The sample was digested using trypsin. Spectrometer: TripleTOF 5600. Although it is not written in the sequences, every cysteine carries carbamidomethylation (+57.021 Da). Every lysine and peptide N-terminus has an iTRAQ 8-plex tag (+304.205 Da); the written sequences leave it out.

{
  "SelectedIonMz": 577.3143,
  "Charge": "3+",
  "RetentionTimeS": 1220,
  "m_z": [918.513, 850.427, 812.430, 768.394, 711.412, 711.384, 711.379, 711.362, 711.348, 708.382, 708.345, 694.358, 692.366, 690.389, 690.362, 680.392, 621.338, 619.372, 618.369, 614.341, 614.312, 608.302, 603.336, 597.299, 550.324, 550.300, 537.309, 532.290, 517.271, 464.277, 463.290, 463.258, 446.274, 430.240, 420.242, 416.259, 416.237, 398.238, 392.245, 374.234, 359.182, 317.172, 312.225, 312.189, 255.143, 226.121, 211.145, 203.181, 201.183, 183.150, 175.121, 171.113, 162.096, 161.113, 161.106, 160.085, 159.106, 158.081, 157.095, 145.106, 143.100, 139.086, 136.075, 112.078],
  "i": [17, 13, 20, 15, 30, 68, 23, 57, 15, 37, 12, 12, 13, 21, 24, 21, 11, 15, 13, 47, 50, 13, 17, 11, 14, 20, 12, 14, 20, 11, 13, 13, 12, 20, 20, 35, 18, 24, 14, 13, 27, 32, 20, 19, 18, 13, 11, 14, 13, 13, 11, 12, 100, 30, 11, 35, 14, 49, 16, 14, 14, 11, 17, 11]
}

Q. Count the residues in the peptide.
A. 15 residues long.

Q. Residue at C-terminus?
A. Arginine (R).

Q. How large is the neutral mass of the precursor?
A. A neutral mass of 1728.921 Da follows from (m/z − 1.00728) × 3.

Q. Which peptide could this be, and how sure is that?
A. SASASPLTPPSSAPR (prob. 99%)

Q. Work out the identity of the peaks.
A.
y(1): 175.121
y(4): 430.240
y(5): 517.271
y(7): 711.379
y(8): 812.430
y(9)^2+: 463.258
b(1): 392.245
b(2): 463.290
b(3): 550.324
b(5): 708.382
b(7): 918.513
y(2)-NH3: 255.143
y(6)-NH3: 597.299
y(7)-NH3: 694.358
b(4)-H2O: 603.336
b(5)-H2O: 690.362
a(5): 680.392

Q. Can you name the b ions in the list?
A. b1, b2, b3, b5 and b7.

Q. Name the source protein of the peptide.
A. MAP7 domain containing 1 (MAP7D1, A0ABI7YBN2), residues 366 to 380.